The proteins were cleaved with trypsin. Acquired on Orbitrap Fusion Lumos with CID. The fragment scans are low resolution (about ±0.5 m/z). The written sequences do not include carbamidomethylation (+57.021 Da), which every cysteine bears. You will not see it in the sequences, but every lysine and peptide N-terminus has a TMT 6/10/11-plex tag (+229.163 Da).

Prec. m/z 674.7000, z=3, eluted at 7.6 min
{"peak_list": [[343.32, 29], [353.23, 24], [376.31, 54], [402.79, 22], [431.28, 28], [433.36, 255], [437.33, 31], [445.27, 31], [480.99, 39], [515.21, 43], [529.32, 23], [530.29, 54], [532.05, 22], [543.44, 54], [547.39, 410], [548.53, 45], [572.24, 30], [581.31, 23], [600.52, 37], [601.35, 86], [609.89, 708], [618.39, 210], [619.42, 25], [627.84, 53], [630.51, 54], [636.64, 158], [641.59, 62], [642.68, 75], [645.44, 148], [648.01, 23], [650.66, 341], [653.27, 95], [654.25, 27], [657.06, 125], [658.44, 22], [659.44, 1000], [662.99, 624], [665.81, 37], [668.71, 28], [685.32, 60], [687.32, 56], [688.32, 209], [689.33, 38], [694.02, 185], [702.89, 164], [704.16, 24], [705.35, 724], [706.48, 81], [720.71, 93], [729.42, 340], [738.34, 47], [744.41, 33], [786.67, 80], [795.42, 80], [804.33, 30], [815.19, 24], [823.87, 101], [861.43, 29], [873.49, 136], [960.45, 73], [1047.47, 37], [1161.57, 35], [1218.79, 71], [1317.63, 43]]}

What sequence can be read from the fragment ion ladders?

The precursor has m/z 674.7000 and charge 3+, which gives a neutral mass of 2021.078 Da.

From a start of water plus a proton (19.018), the y ions read from the C-terminal end:
y1 376.31: +357.29 = K(+229.16)
y2 433.36: +57.05 = G
y3 547.39: +114.03 = N
y4 618.39: +71.00 = A
y5 705.35: +86.96 = S
y? 861.43: +156.08 = perhaps R, or G + V (order unknown)
Mass difference, last y ion to MH+: 1160.66 = a gap, left open

Reading from the N-terminal end, the b series starts at a proton (1.007):
b1 343.32: +342.31 = L/I with the terminal +229.16
b3 543.44: +200.12 = perhaps A + E, or L/I + S, or T + V (order unknown)
b4 630.51: +87.07 = S
b5 744.41: +113.90 = N
b6 873.49: +129.08 = E
b7 960.45: +86.96 = S
b8 1047.47: +87.02 = S
b9 1161.57: +114.10 = N
b10 1218.79: +57.22 = G
b11 1317.63: +98.84 = V

So far the sequence reads L(200.12 Da)SNESSNGVSANGK, with masses in place of the unread parts. L is written for L/I.

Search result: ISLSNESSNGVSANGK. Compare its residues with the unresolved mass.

200.12: SL, 200.116 by calculation
The whole peptide comes to 2021.079 Da, against 2021.078 measured.

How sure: very strong
Identified fragments: 659.44 [b11²⁺] | 705.35 [y5] | 609.89 [b10²⁺] | 547.39 [y3] | 650.66 [b11-H2O²⁺] | 729.42 [b13-H2O²⁺] | 433.36 [y2] | 618.39 [y4] | 694.02 [b12-H2O²⁺] | 702.89 [b12²⁺] | 873.49 [b6] | 823.87 [b15²⁺] | 706.48 [y5 M+1] | 795.42 [b14²⁺] | 960.45 [b7] | 1218.79 [b10] | 687.32 [y5-H2O] | 376.31 [y1] | 530.29 [y3-NH3] | 543.44 [b3] | 630.51 [b4] | 738.34 [b13²⁺] | 548.53 [y3 M+1] | 1317.63 [b11] | 1047.47 [b8] | 1161.57 [b9] | 744.41 [b5] | 343.32 [b1] | 861.43 [y7] | 431.28 [y7²⁺] | 619.42 [y4 M+1] | 353.23 [y5²⁺] | 581.31 [b9²⁺] | 529.32 [y3-H2O] | 402.79 [y6²⁺] | 532.05 [y9²⁺]